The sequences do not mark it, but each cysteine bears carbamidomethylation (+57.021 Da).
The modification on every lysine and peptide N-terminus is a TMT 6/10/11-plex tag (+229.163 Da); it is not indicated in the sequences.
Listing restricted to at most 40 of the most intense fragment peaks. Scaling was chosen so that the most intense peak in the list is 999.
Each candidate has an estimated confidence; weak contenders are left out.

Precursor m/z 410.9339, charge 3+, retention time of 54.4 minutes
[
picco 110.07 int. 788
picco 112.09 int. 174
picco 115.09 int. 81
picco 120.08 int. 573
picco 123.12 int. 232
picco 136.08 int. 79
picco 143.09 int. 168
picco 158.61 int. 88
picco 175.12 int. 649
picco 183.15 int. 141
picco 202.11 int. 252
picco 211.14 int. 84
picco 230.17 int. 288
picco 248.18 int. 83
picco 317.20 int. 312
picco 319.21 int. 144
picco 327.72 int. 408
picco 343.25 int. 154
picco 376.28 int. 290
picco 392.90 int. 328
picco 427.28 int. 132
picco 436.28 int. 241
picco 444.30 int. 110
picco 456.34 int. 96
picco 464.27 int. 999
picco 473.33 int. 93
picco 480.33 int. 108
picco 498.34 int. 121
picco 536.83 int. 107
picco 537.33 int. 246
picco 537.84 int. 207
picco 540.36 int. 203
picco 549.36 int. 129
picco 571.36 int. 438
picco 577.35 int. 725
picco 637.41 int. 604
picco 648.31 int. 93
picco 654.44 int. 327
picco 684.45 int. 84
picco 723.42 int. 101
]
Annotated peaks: 175.12 [y1], 444.30 [y3], 654.44 [y5], 327.72 [y5 2+], 317.20 [b1], 464.27 [b2], 577.35 [b3], 427.28 [y3-NH3], 540.36 [y4-NH3], 637.41 [y5-NH3], 319.21 [y5-NH3 2+], 436.28 [a2], 549.36 [a3], 183.15 [internal-LP-CO], 211.14 [internal-LP], 480.33 [internal-PLLR], 112.09 [imm R-NH3], 120.08 [imm F], 230.17 [tag ion]
Match: SFLPLLRR (high)
Mods: only the fixed ones; Molecular formula: C55[13C]4H100N15[15N]O12; Monoisotopic mass: 1229.7811 Da; Bond coverage: 5 of 7; From protein: D-beta-hydroxybutyrate dehydrogenase, mitochondrial (Bdh1, Q80XN0); Neutral mass: 1229.780 Da

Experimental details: Sample from Mus musculus. Protein cleavage by trypsin. Data were collected with HCD fragmentation on Orbitrap Exploris 240.